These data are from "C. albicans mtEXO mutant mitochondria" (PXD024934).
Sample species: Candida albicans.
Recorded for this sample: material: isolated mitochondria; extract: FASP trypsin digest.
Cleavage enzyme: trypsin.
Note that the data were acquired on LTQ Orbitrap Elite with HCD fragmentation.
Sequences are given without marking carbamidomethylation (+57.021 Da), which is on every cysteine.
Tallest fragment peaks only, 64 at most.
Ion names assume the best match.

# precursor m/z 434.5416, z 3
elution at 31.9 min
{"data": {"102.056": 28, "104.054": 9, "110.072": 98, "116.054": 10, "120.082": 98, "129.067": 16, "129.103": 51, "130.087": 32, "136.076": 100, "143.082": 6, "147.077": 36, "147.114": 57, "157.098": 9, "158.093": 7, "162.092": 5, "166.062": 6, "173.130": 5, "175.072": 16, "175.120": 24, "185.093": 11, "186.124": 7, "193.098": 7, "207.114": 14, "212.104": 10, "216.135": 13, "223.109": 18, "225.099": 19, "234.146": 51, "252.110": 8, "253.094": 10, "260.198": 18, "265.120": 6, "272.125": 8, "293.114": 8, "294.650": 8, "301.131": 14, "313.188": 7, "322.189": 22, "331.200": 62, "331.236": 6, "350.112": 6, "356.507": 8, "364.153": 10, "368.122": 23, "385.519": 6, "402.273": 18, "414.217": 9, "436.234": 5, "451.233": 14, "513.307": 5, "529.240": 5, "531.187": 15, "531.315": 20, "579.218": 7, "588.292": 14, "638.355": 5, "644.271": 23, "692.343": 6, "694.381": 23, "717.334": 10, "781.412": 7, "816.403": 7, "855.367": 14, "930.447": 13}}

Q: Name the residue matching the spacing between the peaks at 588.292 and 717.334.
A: gap=129.042; residue=glutamate (E); residue mass=129.043

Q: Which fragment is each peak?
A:
ion	m/z
y1	175.120
y2	322.189
y3	451.233
y4	588.292
y4^2	294.650
y5	717.334
y6	816.403
y7	930.447
y8^3	356.507
y9^3	385.519
y1-NH3	158.093
a2	207.114
Imm-E	102.056
Imm-H	110.072
Imm-F	120.082

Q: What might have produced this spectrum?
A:
1. FSHNVEHEFR (99%)
Looks chimeric with: IYHDDPNIPSK (3+, m/z 433.55): y1 147.114, y2 234.146, y3 331.200, b3 414.217, b4 529.240, b5 644.271, b7 855.367